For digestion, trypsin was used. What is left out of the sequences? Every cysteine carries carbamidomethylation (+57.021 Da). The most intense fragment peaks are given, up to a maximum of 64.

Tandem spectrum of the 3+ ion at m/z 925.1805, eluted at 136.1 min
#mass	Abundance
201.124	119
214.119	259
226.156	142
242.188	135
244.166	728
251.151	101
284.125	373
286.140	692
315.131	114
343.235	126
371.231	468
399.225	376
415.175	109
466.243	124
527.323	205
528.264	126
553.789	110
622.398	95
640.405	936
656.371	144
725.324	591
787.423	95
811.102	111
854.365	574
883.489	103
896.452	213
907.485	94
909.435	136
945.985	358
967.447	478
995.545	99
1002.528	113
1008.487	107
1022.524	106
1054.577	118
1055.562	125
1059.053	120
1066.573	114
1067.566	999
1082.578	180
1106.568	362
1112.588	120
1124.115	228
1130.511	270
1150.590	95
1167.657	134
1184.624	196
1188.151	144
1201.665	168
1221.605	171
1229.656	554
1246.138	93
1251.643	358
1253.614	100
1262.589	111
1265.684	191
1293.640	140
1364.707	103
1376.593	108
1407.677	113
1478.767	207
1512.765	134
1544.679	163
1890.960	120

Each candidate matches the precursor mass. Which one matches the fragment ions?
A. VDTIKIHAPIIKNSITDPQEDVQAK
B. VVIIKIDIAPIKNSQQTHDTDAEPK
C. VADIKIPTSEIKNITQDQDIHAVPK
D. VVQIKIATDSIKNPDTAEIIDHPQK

Option C, VADIKIPTSEIKNITQDQDIHAVPK. b and y ions that find a matching peak: 1 for A, 2 for B, 18 for C and 1 for D.

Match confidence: good
Fragment assignments:
226.156,y2-H2O
242.188,internal IK
244.166,y2
251.151,internal IH
286.140,b3
343.235,y3
371.231,a4
399.225,b4
527.323,b5
528.264,internal PTSEI
622.398,b6-H2O
640.405,b6
1022.524,y9
1054.577,b10
1055.562,b19²⁺
1059.053,y19-NH3²⁺
1067.566,y19²⁺
1124.115,y20²⁺
1150.590,y10
1167.657,b11
1188.151,y21²⁺
1251.643,y11
1265.684,b23²⁺
1364.707,y12
1478.767,y13
Another precursor seems to contribute: GVLETRPELSFPADMYLEGSDQYR (3+), giving y3 466.243, b6 656.371, y6 725.324, y7 854.365, y8 967.447, y9 1130.511, b11 1229.656, b14 1512.765, y13 1544.679